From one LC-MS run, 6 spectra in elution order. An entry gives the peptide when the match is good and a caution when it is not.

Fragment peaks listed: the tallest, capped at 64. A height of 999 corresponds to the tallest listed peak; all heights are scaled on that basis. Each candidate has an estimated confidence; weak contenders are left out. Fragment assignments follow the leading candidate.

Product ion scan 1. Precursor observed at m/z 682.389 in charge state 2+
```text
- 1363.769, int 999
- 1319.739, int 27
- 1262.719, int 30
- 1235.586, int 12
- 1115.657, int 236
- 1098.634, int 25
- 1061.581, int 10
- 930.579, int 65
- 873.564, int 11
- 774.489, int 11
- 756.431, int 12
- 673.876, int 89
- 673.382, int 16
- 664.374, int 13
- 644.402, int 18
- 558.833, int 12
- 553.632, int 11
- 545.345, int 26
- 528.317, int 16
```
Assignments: y4+ (545.345), y10+ (1115.657), y11+ +F (1262.719), b10+ (1061.581), y4-NH3+ (528.317), y10-NH3+ (1098.634), precursor-H2O++ (673.382), precursor-NH3++ (673.876), precursor+ (1363.769)
Candidates, best first: {"TFGGGTK[+57.0215]LEIKR": "unlikely, 35%"}

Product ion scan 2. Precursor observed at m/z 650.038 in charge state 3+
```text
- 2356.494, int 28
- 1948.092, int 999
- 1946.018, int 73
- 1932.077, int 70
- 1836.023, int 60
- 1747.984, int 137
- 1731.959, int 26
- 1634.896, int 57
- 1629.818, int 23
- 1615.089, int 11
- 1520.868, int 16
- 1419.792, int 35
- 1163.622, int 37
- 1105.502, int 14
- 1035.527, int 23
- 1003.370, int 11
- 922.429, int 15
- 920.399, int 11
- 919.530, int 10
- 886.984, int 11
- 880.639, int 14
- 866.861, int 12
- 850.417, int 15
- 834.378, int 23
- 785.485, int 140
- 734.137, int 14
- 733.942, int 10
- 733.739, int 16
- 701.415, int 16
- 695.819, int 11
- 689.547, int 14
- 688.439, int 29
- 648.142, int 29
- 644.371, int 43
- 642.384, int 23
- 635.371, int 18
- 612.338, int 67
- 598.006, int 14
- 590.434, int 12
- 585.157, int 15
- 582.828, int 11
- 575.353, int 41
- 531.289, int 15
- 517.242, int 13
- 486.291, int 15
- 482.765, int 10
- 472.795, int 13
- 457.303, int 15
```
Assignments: y5+ (575.353), y6+ +L (688.439), y7+ +P (785.485), y8++ +K (457.303), y12+ (1419.792), y13+ +T (1520.868), y14+ +N (1634.896), y15+ +I (1747.984), b9+ (1035.527), b10+ +K (1163.622), y12-H2O++ (701.415), precursor-NH3+++ (644.371)
Candidates, best first: {"LSINTH[+57.0215]PSQKPLSITVR": "possible, 60%", "[+57.0215]-LSINTHPSQKPLSITVR": "unlikely, 5%"}

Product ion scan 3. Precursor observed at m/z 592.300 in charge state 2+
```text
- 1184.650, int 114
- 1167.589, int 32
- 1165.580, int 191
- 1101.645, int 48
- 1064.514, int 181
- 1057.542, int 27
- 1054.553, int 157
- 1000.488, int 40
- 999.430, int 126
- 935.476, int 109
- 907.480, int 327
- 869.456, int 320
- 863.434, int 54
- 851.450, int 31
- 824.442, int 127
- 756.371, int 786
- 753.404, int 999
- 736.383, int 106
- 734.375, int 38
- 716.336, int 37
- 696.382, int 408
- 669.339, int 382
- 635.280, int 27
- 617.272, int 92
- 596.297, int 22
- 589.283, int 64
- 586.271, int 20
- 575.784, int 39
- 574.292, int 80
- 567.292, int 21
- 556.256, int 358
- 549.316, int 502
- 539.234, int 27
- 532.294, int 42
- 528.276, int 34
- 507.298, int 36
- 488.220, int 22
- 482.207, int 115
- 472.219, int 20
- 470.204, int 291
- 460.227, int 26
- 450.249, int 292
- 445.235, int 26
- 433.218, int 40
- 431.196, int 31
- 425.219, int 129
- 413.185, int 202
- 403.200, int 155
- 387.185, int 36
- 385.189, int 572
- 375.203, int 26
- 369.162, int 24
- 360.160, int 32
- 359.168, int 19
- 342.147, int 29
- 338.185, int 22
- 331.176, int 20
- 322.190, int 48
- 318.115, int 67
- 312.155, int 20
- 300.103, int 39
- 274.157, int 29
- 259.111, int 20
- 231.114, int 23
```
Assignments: y2+ +FR (322.190), y3+ +Q (450.249), y4+ +V (549.316), y5+ +F (696.382), y6+ +G (753.404), y7+ +A (824.442), y8+ +T[-18.0106] (907.480), y9+ +F (1054.553), b3+ +EFT[-18.0106] (360.160), b4+ +A (431.196), b5+ +G (488.220), b6+ +F (635.280), y3-NH3+ (433.218), y4-NH3+ (532.294), y6-NH3+ (736.383), y8-H2O++ (445.235), b2-H2O+ (259.111), b3-H2O+ (342.147), b4-H2O+ (413.185), b5-H2O+ (470.204), b6-H2O+ (617.272), b7-H2O+ (716.336), a4+ (403.200), internal FT[-18.0106] (231.114), internal FVQ (375.203)
Candidates, best first: {"EFT[-18.0106]AGFVQFR": "probable, 90%"}
Modified residues: dehydration on T3; Species: Homo sapiens

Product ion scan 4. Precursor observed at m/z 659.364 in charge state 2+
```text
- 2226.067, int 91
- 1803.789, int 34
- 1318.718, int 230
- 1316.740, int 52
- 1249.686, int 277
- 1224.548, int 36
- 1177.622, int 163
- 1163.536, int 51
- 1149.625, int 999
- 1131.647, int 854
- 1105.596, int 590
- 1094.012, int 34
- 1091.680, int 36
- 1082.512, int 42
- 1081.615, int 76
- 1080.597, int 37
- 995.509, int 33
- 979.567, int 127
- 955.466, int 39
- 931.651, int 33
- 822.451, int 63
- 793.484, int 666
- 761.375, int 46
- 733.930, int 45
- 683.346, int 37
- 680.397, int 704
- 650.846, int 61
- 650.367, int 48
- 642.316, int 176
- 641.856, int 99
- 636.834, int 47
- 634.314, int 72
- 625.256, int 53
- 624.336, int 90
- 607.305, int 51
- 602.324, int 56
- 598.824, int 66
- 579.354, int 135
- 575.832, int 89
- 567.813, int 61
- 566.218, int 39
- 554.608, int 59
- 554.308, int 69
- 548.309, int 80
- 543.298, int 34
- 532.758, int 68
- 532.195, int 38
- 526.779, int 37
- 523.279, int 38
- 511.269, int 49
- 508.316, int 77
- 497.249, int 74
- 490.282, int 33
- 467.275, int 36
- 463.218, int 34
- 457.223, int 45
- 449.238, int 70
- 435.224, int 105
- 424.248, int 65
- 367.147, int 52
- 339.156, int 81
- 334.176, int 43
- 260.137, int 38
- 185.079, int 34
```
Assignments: y4+ (508.316), y5+ +A (579.354), y6+ +T (680.397), y7+ +L (793.484), y8+ +W (979.567), y8++ (490.282), y9+ +T (1080.597), y10+ +S[-18.0106] (1149.625), b9-H2O+ (955.466), precursor-H2O++ (650.367), precursor-NH3++ (650.846), internal AYV (334.176), internal TAYV (435.224), internal LTAY (449.238)
Candidates, best first: {"APS[-18.0106]TWLTAYVVK": "likely, 75%", "APST[-18.0106]WLTAYVVK": "unlikely, 15%"}
Species: Homo sapiens

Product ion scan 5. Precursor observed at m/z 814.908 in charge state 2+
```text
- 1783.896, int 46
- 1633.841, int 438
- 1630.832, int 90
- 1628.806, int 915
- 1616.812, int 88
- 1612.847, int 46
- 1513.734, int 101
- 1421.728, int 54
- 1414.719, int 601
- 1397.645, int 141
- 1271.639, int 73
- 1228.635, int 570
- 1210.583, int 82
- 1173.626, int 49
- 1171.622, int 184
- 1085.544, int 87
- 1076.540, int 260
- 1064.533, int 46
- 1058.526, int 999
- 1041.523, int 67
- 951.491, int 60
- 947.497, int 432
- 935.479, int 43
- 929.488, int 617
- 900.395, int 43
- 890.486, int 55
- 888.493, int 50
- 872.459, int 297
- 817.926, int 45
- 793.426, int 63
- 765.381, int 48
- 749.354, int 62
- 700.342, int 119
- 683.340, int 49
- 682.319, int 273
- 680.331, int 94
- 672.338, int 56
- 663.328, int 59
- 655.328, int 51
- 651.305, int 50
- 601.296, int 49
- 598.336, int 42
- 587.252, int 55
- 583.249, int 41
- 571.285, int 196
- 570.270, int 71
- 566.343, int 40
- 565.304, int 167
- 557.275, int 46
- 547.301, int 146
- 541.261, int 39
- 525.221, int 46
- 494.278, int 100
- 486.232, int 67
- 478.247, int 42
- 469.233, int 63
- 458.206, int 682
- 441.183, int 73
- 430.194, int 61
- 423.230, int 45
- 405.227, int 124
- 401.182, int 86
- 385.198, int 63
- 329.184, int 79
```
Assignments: y3+ +FTR (423.230), y4+ +A (494.278), y5+ +A (565.304), y6+ +D (680.331), y7+ +I (793.426), y8+ +P (890.486), y9+ +G (947.497), y10+ +E[-18.0106] (1058.526), y11+ +I (1171.622), y12+ +G (1228.635), y13+ +W (1414.719), b3+ +DVW (401.182), b4+ +G (458.206), b5+ +I (571.285), b6+ +E[-18.0106] (682.319), y3-H2O+ (405.227), y5-H2O+ (547.301), y8-H2O+ (872.459), y9-H2O+ (929.488), precursor+ (1628.806)
Candidates, best first: {"DVWGIE[-18.0106]GPIDAAFTR": "possible, 60%", "DVWGIEGPID[-18.0106]AAFTR": "unlikely, 10%", "DVWGIEGPIDAAFT[-18.0106]R": "unlikely, 10%"}

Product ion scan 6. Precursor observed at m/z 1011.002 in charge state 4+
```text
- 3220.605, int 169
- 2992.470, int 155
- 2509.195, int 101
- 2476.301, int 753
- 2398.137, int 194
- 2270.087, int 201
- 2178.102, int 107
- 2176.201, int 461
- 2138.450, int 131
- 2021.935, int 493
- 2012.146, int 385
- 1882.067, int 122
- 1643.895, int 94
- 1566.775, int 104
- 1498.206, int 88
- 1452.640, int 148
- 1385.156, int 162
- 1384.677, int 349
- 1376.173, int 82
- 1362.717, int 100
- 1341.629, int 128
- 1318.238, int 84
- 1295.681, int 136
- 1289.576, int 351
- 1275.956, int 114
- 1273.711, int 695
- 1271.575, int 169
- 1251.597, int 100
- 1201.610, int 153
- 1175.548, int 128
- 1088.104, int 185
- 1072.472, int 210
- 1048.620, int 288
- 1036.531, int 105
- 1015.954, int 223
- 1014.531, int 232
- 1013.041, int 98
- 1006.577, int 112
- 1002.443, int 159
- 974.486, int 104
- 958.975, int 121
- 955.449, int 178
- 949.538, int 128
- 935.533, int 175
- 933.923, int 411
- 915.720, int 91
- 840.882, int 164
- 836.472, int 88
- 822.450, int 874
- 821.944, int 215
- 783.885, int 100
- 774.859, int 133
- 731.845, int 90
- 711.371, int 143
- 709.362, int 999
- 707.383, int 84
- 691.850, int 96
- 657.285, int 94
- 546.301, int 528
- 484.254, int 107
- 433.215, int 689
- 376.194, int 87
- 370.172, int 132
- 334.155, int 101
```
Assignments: y3+ +SNR (376.194), y4+ +G (433.215), y5+ +L (546.301), y6+ +Y (709.362), y7+ +I (822.450), y8+ +L (935.533), y9+ +L (1048.620), y11+ +PQ (1273.711), y15++ (821.944), y18+ +LQK (2012.146), y18++ (1006.577), y19++ +Y (1088.104), y21+ +DW (2476.301), b9+ (955.449), b11+ +GY (1175.548), b12+ +N (1289.576), b13+ +Y (1452.640), b15++ +LD (840.882), b16++ +W (933.923), b12-H2O+ (1271.575), b14-NH3++ (774.859), internal PGQS (370.172)
Candidates, best first: {"SSQSLLHSN[+0.9840]GYNYLDWYLQKPGQSPQLLIYLGSNR": "probable, 85%", "SSQ[+0.9840]SLLHSNGYNYLDWYLQKPGQSPQLLIYLGSNR": "unlikely, 5%"}
Modified residues: deamidation on N9; Species: Homo sapiens

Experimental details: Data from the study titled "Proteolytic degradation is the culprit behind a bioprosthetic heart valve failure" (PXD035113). The analysed material came from Homo sapiens. Leaflet tissue homogenised in T-PER with protease inhibitors, acetone precipitation, urea, DTT/iodoacetamide, trypsin digestion, C18 ZipTip desalting; nanoUHPLC C18 (Bruker Fifteen column), timsTOF Pro DDA-PASEF, positive mode. The peptides come from proteins digested with trypsin.